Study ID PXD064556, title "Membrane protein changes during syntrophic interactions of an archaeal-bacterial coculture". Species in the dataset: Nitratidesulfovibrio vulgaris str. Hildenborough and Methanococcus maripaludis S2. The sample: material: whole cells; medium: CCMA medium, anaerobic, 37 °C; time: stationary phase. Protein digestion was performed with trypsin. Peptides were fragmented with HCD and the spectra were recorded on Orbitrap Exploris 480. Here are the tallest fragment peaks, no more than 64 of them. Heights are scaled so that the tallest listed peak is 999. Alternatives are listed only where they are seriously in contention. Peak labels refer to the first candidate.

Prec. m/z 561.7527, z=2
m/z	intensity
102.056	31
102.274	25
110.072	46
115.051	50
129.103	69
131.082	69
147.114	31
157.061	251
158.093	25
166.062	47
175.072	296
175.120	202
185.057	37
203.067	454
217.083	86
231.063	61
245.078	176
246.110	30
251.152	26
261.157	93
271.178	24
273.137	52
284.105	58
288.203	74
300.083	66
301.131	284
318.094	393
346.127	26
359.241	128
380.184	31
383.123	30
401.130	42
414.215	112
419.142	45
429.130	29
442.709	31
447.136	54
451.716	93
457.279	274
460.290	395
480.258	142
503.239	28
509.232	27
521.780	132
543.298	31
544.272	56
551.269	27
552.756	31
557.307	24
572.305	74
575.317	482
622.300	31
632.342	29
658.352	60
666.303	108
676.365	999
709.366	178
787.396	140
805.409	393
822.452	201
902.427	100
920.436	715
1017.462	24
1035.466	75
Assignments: y1 +R at 175.12, y2 +L at 288.20, y3 +A at 359.24, y4 +T at 460.29, y5 +D at 575.32, y6 +T at 676.37, y7 +E at 805.41, y8 +D at 920.44, y9 +D at 1035.47, b2 +SD at 203.07, b3 +D at 318.09, b4 +E at 447.14, y1-NH3 at 158.09, y2-NH3 at 271.18, y5-H2O at 557.31, y6-H2O at 658.35, y7-H2O at 787.40, y8-H2O at 902.43, y8-H2O++ at 451.72, y9-H2O at 1017.46, y9-H2O++ at 509.23, b2-H2O at 185.06, b3-H2O at 300.08, b4-H2O at 429.13, a2 at 175.07, a4 at 419.14, TD internal at 217.08, DD internal at 231.06, DE internal at 245.08, DET internal at 346.13, imm. E at 102.06
Ranking: {"SDDETDTALR": "99%"}
Calculated mass: 1121.4837 Da; Mass error: +6.4 ppm; Share of listed intensity explained: 68%; Bonds covered: 9 of 9; Protein match: Alanine--tRNA ligase (alaS, P61700); Protein positions: 268-277; Observed mass: 1121.491 Da